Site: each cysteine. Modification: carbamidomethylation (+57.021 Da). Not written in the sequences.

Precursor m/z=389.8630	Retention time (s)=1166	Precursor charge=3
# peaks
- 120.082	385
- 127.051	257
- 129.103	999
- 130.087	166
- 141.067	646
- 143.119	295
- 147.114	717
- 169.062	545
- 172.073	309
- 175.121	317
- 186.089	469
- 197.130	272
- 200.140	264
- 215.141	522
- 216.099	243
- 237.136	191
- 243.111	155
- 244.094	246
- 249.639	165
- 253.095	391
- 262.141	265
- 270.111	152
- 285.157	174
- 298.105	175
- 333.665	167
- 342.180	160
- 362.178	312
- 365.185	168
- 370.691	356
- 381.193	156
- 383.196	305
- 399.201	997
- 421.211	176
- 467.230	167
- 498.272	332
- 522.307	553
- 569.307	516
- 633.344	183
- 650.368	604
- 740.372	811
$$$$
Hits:
  ANELGNAVHDK, probability 99%
Modifications: none
Formula: C48H78N16O18
Calculated monoisotopic mass: 1166.5680 Da
Precursor mass error: -0.7 ppm
Share of listed intensity explained: 64%
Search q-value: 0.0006
Protein: Ankyrin-1-like isoform X1 (LOC113497879, A0A7E5VYS0)
Species: Trichoplusia ni
Neutral mass: 1166.567 Da
Stretches of unproven order: A1-N2, E3-L4
Peak labels: 129.103 is y1-H2O; 130.087 is y1-NH3; 147.114 is y1; 169.062 is b2-NH3; 172.073 is internal GN; 186.089 is b2; 216.099 is internal NE-CO; 237.136 is internal VH; 243.111 is internal GNA; 244.094 is internal NE; 249.639 is y4²⁺; 253.095 is internal HD; 262.141 is y2; 285.157 is y5²⁺; 298.105 is b3-NH3; 333.665 is y6-NH3²⁺; 342.180 is y6²⁺; 362.178 is y7-NH3²⁺; 370.691 is y7²⁺; 381.193 is y3-H2O; 399.201 is y3; 467.230 is b5-H2O; 498.272 is y4; 569.307 is y5; 740.372 is y7

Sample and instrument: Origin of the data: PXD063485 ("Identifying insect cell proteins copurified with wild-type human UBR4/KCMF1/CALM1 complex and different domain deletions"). Sample source (organism): Trichoplusia ni. Conditions of this sample: strain: High Five cells; material: purified recombinant human UBR4/KCMF1/CALM1 complex with copurified insect proteins; extract: HisTrap affinity and size-exclusion purification. The peptides come from proteins digested with trypsin. Instrument = Orbitrap Exploris 480; fragmentation = HCD.